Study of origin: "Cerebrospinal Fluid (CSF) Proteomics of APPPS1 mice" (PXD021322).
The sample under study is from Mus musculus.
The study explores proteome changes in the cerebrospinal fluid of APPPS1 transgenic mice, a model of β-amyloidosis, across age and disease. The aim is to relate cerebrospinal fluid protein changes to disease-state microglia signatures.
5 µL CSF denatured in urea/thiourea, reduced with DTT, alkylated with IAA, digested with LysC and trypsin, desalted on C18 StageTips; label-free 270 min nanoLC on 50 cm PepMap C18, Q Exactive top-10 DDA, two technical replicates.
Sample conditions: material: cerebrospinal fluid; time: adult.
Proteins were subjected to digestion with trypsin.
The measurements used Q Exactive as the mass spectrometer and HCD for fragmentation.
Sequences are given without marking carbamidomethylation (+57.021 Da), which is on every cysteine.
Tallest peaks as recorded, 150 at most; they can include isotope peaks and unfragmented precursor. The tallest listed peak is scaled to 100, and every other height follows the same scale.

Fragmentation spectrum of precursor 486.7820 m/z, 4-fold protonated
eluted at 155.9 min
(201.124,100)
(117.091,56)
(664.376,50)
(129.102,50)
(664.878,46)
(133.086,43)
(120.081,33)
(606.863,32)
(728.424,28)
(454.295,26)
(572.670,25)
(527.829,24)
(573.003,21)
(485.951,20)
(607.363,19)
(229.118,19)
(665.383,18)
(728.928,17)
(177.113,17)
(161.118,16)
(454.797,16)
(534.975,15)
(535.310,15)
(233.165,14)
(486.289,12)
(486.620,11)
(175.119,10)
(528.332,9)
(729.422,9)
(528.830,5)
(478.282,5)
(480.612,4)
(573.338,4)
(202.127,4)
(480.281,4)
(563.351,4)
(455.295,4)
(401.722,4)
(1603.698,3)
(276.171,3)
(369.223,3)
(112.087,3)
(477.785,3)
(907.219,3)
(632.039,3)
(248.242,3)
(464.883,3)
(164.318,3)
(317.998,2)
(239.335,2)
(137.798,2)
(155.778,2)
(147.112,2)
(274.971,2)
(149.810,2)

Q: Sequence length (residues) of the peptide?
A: 17 residues.

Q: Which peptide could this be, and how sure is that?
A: DLLFKDSAFGLLRVPPR
Probability correct: 99%

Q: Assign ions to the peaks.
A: 175.119 is y1 | 369.223 is y3 | 454.295 is y8++ | 527.829 is y9++ | 563.351 is y10++ | 606.863 is y11++ | 664.376 is y12++ | 728.424 is y13++ | 534.975 is y14+++ | 572.670 is y15+++ | 229.118 is b2 | 201.124 is a2 | 276.171 is int. FK | 112.087 is Imm-R-NH3 | 120.081 is Imm-F | 202.127 is a2 iso1 | 454.797 is y8++ iso1 | 455.295 is y8++ iso2 | 528.332 is y9++ iso1 | 528.830 is y9++ iso2 | 535.310 is y14+++ iso1 | 573.003 is y15+++ iso1 | 573.338 is y15+++ iso2 | 607.363 is y11++ iso1 | 664.878 is y12++ iso1 | 665.383 is y12++ iso2 | 728.928 is y13++ iso1

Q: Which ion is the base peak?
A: You are looking at a2 at m/z 201.124, which corresponds to the first 2 residues (DL), charge 1+, minus CO.